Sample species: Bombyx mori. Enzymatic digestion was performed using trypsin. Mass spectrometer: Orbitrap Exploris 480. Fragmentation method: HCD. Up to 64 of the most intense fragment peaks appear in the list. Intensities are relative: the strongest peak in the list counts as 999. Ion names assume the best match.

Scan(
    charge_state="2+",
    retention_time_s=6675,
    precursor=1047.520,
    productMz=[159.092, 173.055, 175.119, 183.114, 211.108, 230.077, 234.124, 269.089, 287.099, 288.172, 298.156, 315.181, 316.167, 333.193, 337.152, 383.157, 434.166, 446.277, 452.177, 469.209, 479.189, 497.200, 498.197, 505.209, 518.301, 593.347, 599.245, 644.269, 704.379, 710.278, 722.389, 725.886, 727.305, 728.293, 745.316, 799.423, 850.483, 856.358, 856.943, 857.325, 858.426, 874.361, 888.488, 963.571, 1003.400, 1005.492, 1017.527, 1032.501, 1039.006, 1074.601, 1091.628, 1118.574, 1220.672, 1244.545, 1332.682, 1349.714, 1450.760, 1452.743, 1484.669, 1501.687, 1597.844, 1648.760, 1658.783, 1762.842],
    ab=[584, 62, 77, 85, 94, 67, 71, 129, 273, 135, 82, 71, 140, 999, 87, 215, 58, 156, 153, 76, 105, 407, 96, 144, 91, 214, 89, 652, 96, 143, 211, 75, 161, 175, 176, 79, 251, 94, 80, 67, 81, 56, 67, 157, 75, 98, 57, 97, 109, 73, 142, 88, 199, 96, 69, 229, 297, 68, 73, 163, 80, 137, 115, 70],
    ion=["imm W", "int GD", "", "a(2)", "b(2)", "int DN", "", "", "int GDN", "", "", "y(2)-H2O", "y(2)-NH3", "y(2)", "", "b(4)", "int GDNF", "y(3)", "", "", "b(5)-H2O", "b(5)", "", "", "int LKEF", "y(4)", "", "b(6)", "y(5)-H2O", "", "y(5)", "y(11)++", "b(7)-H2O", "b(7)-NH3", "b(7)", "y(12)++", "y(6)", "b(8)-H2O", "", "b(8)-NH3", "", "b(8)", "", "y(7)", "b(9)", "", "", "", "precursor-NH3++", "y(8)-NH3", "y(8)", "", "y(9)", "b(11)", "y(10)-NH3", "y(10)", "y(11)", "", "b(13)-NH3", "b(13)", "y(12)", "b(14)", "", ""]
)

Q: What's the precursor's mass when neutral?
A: 2093.025 Da, the result of (m/z minus 1.00728) times 2.

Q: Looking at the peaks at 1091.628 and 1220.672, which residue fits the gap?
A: The observed gap, 129.044, agrees with the residue mass of glutamate (E), 129.043.

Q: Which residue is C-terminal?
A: Lysine, i.e. K.

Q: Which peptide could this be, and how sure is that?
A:
#1 [Gln->pyro-Glu]-QVGDNFTEEQLKEFIWK, strong, 90%

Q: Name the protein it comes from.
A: Citrate synthase (101737646, A0A8R1WJA5), residues 320 to 336.

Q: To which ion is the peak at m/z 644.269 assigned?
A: The ion b(6) accounts for m/z 644.269: the first 6 residues (QVGDNF), charge 1+.